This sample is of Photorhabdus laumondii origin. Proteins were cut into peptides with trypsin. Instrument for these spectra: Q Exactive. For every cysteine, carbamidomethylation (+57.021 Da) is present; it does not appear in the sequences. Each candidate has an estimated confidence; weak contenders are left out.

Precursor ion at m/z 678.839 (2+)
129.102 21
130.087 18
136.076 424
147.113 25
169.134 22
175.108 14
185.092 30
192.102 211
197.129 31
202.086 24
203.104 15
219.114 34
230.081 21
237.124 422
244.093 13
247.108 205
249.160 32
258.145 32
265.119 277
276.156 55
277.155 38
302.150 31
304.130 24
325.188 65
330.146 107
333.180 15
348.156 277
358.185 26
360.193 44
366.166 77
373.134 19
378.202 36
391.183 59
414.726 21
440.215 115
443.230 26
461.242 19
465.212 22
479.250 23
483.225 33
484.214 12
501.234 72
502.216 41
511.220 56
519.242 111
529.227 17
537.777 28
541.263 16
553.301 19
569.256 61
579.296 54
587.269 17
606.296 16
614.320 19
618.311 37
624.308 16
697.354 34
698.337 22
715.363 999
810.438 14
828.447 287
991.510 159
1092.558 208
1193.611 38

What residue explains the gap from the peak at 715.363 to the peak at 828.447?
The step is 113.084; leucine or isoleucine (L/I) has residue mass 113.084 and matches it.

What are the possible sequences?
YTTYLPVQDEK (near certain, 99%)

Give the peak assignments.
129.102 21 y1-H2O
130.087 18 y1-NH3
136.076 424 Imm-Y
147.113 25 y1
169.134 22 int. PV-CO
175.108 14 int. TT-CO
185.092 30 int. TT-H2O
192.102 211 none
197.129 31 int. PV
202.086 24 none
203.104 15 int. TT
219.114 34 none
230.081 21 none
237.124 422 a2
244.093 13 int. QD
247.108 205 b2-H2O
249.160 32 int. YL-CO
258.145 32 y2-H2O
265.119 277 b2
276.156 55 y2
277.155 38 int. YL
302.150 31 none
304.130 24 none
325.188 65 int. PVQ
330.146 107 none
333.180 15 none
348.156 277 b3-H2O
358.185 26 y6^2
360.193 44 int. TYL-H2O
366.166 77 b3
373.134 19 int. QDE
378.202 36 int. TYL
391.183 59 y3
414.726 21 y7^2
440.215 115 int. PVQD
443.230 26 none
461.242 19 none
465.212 22 none
479.250 23 int. TTYL
483.225 33 none
484.214 12 none
501.234 72 y4-H2O
502.216 41 y4-NH3
511.220 56 b4-H2O
519.242 111 y4
529.227 17 b4
537.777 28 y9-H2O^2
541.263 16 none
553.301 19 none
569.256 61 int. PVQDE
579.296 54 none
587.269 17 none
606.296 16 none
614.320 19 none
618.311 37 y5
624.308 16 b5-H2O
697.354 34 y6-H2O
698.337 22 y6-NH3
715.363 999 y6
810.438 14 y7-H2O
828.447 287 y7
991.510 159 y8
1092.558 208 y9
1193.611 38 y10

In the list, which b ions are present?
b2, b3 and b4.

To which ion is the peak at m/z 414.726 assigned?
m/z 414.726 represents y7^2, namely the last 7 residues (LPVQDEK), charge 2+.

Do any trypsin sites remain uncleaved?
No missed cleavages.

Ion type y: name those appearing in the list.
y1, y2, y3, y4, y5, y6, y7, y8, y9 and y10.